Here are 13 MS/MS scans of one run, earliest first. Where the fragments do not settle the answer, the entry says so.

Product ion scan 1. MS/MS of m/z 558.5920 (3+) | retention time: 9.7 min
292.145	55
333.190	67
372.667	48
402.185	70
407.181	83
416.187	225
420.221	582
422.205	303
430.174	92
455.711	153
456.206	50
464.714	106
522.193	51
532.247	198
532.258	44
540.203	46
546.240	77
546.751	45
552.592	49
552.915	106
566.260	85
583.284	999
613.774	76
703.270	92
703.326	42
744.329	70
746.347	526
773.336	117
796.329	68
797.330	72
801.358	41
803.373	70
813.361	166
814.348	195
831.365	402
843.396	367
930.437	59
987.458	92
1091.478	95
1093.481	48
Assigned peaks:
333.19  y3 +SAR
420.22  y4 +S
583.28  y5 +Y
292.15  y5²⁺
746.35  y6 +Y
843.40  y7 +P
422.21  y7²⁺
930.44  y8 +S
987.46  y9 +G
773.34  y13²⁺
744.33  b6
372.67  b6²⁺
831.37  b7 +S
416.19  b7²⁺
464.71  b8²⁺ +P
1091.48  b9 +Y
546.24  b9²⁺
566.26  y5-NH3
813.36  b7-H2O
814.35  b7-NH3
407.18  b7-H2O²⁺
455.71  b8-H2O²⁺
456.21  b8-NH3²⁺
803.37  a7
552.59  precursor-H2O³⁺
552.92  precursor-NH3³⁺
430.17  internal YEH
Top candidate: KYEHEGSPYYSSAR
Estimated confidence: 99%
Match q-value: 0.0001

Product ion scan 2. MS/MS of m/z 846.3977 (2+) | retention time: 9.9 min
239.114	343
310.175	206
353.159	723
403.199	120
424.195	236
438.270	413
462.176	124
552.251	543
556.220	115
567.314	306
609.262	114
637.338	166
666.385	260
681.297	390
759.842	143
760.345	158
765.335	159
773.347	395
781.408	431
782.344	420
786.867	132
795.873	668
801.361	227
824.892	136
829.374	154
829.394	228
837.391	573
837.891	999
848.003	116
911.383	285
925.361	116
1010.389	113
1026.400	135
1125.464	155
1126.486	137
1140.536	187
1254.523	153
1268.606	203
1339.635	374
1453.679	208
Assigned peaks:
310.18  y2 +YK
438.27  y3 +K
567.31  y4 +E
666.39  y5 +V
781.41  y6 +D
1140.54  y9 +ETE
1268.61  y10 +Q
1339.64  y11 +A
1453.68  y12 +N
795.87  y13²⁺ +H
239.11  b2 +TH
353.16  b3 +N
424.20  b4 +A
552.25  b5 +Q
681.30  b6 +E
782.34  b7 +T
911.38  b8 +E
1026.40  b9 +D
1125.46  b10 +V
1254.52  b11 +E
773.35  b13²⁺ +KY
786.87  y13-H2O²⁺
837.39  precursor-H2O²⁺
837.89  precursor-NH3²⁺
Top candidate: THNAQETEDVEKYK
Estimated confidence: 99%
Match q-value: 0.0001

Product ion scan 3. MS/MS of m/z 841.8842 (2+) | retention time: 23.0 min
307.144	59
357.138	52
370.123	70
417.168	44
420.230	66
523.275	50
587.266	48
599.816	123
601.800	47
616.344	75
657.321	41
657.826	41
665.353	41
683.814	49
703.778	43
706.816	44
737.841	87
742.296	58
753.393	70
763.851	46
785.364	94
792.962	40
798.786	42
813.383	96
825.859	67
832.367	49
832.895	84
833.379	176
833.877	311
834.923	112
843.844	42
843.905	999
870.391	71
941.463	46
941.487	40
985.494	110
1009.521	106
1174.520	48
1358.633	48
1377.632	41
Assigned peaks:
307.14  y2 +C[Carbamidomethyl]K
420.23  y3 +L
813.38  y6 +YET
941.49  y7 +K
599.82  y9²⁺ +KE
657.32  y10²⁺ +D
370.12  b3 +[Gln->pyro-Glu]-QEE
742.30  b6 +DKE
870.39  b7 +K
1358.63  b11-H2O
832.90  precursor-H2O²⁺
833.38  precursor-NH3²⁺
657.83  y10²⁺+i
833.88  precursor-NH3²⁺+i
Top candidate: [Gln->pyro-Glu]-QEEDKEKYETLC[Carbamidomethyl]K
Estimated confidence: 99%
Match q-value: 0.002

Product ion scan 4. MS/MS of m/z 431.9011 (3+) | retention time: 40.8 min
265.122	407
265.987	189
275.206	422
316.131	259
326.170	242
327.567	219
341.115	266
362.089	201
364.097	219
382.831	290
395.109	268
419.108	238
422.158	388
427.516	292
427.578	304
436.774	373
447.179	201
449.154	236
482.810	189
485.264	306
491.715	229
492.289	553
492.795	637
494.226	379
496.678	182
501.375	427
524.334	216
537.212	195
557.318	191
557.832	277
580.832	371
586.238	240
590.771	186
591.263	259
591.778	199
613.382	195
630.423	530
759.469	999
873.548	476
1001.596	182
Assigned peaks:
275.21  y2 +KK
501.38  y4 +II
630.42  y5 +E
759.47  y6 +E
436.77  y7²⁺ +I
1001.60  y8 +E
422.16  b3 +YEE
613.38  y5-NH3
492.29  y8-H2O²⁺
492.80  y8-NH3²⁺
557.32  y9-NH3²⁺
265.12  a2
485.26  internal IEEI
Top candidate: YEEIEEIIKK
Estimated confidence: 99%
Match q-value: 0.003

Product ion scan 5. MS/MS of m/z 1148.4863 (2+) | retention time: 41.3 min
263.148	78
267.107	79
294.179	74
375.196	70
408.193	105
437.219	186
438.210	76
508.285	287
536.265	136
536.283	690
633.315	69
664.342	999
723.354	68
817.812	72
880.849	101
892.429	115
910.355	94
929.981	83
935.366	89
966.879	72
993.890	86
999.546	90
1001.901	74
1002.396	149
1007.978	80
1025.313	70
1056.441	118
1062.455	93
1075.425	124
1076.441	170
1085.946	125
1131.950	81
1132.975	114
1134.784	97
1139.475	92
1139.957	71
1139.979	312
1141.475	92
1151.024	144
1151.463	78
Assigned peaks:
294.18  y2 +FK
1056.44  y9
880.85  y15²⁺
437.22  b4
536.28  b5 +V
664.34  b6 +Q
892.43  b8 +PM
1001.90  b18²⁺
1075.43  b19²⁺ +F
508.29  a5
1139.48  precursor-H2O²⁺
1139.98  precursor-NH3²⁺
267.11  internal EH
1002.40  b18²⁺+i
Top candidate: GLEHVQPMMC[Carbamidomethyl]GSC[Carbamidomethyl]SNENAFK
Estimated confidence: 90%
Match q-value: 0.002 | Protein match: (S)-3-amino-2-methylpropionate transaminase (EDS130_LOCUS12511, A0A814DH68)

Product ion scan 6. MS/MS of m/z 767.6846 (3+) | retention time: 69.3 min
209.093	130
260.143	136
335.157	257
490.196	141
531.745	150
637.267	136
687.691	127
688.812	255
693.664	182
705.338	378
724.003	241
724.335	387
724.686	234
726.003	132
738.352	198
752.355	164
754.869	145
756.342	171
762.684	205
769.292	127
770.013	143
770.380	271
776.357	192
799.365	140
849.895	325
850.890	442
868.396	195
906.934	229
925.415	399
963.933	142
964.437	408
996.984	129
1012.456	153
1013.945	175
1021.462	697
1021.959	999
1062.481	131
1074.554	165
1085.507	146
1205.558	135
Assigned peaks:
705.34  y6
868.40  y7 +Y
925.42  y8 +G
1062.48  y9 +H
531.75  y9²⁺
776.36  y13²⁺
849.90  y14²⁺ +F
963.93  y16²⁺ +DL
1021.46  y17²⁺ +D
1085.51  y18²⁺ +K
724.00  y18³⁺
260.14  b2 +MK
490.20  b4 +DD
688.81  b11²⁺
1012.46  y17-H2O²⁺
724.34  y18³⁺+i
1021.96  y17²⁺+i
Top candidate: MKDDLFFNLDHGYAEGLC[Carbamidomethyl]R
Estimated confidence: 99%
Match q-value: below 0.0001

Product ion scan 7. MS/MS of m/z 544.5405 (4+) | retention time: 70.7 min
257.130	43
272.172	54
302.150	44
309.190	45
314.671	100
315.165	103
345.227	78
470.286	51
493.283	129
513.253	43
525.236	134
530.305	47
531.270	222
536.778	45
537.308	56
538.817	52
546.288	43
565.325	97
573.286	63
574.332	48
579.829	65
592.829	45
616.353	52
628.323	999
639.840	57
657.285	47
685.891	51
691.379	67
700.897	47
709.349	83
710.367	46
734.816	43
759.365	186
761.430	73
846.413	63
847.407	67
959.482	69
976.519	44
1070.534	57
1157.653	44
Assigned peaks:
272.17  y2 +PR
531.27  y4 +C[Carbamidomethyl]V
628.32  y5 +P
759.37  y6 +M
709.35  b7-H2O
846.41  b8-H2O
592.83  b11-H2O²⁺
Top candidate: QLADDLAHLKPTLMPC[Carbamidomethyl]VPR
Estimated confidence: 90%
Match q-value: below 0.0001 | Protein match: Long-chain-fatty-acid--CoA ligase (XAT740_LOCUS38921, A0A815SCQ1)

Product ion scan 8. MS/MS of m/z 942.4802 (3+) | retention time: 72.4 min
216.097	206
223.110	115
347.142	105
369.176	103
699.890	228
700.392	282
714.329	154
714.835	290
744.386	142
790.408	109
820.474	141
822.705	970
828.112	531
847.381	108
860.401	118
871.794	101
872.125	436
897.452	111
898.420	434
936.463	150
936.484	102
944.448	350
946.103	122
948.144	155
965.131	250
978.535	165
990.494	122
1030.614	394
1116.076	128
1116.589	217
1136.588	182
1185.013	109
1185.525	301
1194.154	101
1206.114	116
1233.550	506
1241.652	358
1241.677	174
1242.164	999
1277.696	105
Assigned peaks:
820.47  y8
1030.61  y10 +PI
699.89  y14²⁺
1116.08  y20²⁺
1277.70  y23²⁺ +PII
847.38  b7
714.33  b11²⁺
898.42  b15²⁺
936.48  precursor-H2O³⁺
700.39  y14²⁺+i
Top candidate: [Gln->pyro-Glu]-QC[Carbamidomethyl]PIIHDKWEHPDGVPISAIIFGGR
Estimated confidence: 90%
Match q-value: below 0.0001

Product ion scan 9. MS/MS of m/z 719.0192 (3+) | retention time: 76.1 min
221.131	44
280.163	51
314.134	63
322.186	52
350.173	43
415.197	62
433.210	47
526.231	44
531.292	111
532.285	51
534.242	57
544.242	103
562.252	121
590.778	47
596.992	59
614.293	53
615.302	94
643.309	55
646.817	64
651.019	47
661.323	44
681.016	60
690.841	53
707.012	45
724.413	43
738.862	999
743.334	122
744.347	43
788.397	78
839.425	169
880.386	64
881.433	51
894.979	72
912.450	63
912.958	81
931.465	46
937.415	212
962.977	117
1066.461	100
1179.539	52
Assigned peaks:
322.19  y2 +FR
1066.46  y8
1179.54  y9 +L
646.82  y10²⁺ +L
738.86  y12²⁺ +PS
788.40  y13²⁺ +V
912.45  y15²⁺ +FT
962.98  y16²⁺ +T
314.13  b3-H2O
562.25  b5-H2O
661.32  b6-H2O
350.17  internal TTF
912.96  y15²⁺+i
Top candidate: ETTFTVPSLLAEHEYDFR
Estimated confidence: 90%
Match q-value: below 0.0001

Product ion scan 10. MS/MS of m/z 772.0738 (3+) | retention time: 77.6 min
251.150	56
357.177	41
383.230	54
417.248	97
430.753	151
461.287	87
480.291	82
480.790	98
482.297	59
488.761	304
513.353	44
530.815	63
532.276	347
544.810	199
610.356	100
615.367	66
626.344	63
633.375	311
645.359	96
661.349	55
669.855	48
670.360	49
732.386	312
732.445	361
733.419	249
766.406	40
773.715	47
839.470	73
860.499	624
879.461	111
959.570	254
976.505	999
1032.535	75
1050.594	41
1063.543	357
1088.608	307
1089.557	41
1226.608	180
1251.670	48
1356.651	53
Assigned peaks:
417.25  y3 +IER
532.28  y4 +D
645.36  y5 +L
732.39  y6 +S
879.46  y7 +F
976.51  y8 +P
488.76  y8²⁺
1063.54  y9 +S
1226.61  y10 +Y
1032.54  y18²⁺
251.15  b2 +IH
461.29  b4 +PI
959.57  b9
480.29  b9²⁺
1088.61  b10 +E
544.81  b10²⁺
1251.67  b11 +Y
626.34  b11²⁺
669.86  b12²⁺ +S
661.35  b12-NH3²⁺
766.41  precursor-NH3³⁺
480.79  b9²⁺+i
670.36  b12²⁺+i
Top candidate: IHPISAVQIEYSPFSLDIER
Estimated confidence: 99%
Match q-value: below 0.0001

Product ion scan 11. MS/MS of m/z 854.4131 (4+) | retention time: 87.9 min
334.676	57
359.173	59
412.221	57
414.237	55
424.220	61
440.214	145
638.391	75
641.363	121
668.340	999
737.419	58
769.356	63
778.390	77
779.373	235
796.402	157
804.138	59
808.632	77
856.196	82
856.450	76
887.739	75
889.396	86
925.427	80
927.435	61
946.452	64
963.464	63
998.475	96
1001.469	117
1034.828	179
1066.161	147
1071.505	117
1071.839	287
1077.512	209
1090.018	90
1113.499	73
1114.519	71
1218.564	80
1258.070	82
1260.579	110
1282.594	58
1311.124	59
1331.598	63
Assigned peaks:
424.22  y3 +NYK
668.34  y5 +PF
334.68  y5²⁺
796.40  y6 +Q
927.44  y7 +M
998.48  y8 +A
1113.50  y9 +D
1260.58  y10 +F
887.74  y22³⁺
925.43  y23³⁺ +L
1034.83  y26³⁺ +TNL
1077.51  y27³⁺ +Q
414.24  b4
641.36  b6 +NL
779.37  y6-NH3
737.42  b7-NH3
359.17  internal PFN
Top candidate: AIQTNLLFSHLDDNEKSDIFDAMQPFNYK
Estimated confidence: 90%
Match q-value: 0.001

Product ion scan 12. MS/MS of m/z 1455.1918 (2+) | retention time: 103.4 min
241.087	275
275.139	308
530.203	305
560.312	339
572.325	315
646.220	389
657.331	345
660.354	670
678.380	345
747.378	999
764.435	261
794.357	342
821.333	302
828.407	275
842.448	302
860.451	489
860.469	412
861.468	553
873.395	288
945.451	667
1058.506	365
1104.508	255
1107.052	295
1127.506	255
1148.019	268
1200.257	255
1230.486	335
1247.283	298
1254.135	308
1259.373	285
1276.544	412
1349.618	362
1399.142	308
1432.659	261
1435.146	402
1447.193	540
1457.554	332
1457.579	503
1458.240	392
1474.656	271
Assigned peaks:
660.35  y5
747.38  y6 +S
860.47  y7 +I
842.45  y7-H2O
Top candidate: LVVGGEAC[Carbamidomethyl]MWGEFIDATNVISTTWPR
Estimated confidence: 60%
Could also be: another sequence or form, 40%

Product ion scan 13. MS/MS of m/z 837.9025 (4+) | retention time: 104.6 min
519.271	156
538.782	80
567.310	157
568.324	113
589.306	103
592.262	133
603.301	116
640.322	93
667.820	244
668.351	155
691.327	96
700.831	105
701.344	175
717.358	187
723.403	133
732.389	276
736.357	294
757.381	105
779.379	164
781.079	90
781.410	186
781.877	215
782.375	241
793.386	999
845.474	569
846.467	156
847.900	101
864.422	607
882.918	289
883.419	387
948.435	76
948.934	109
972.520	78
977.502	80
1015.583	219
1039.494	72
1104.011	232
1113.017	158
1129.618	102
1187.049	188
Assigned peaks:
736.36  y6
793.39  y7 +G
864.42  y8 +A
977.50  y9 +I
538.78  b9²⁺
603.30  b10²⁺ +E
667.82  b11²⁺ +E
717.36  b12²⁺ +V
781.88  b13²⁺ +E
882.92  b15²⁺ +MA
948.44  b16²⁺ +M
1113.02  b19²⁺ +VTE
1039.49  b18-H2O²⁺
1104.01  b19-H2O²⁺
782.38  b13²⁺+i
883.42  b15²⁺+i
948.93  b16²⁺+i
Top candidate: LLHLHDAFEEEVEMAMVTEFIAGGELFDR
Estimated confidence: 90%
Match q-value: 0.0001
Probably mixed in: GVPQIEVTFDIDANGILNVSAVDK, charge 3, m/z 838.77; its peaks: b7 723.40, y7 732.39, y8 845.47, y10 1015.58, y11 1129.62

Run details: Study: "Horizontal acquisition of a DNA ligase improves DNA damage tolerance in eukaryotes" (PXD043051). Sample origin: Adineta vaga. Sample conditions: material: whole animal soluble protein extract. Proteins were proteolysed with trypsin. Acquisition instrument: timsTOF Pro.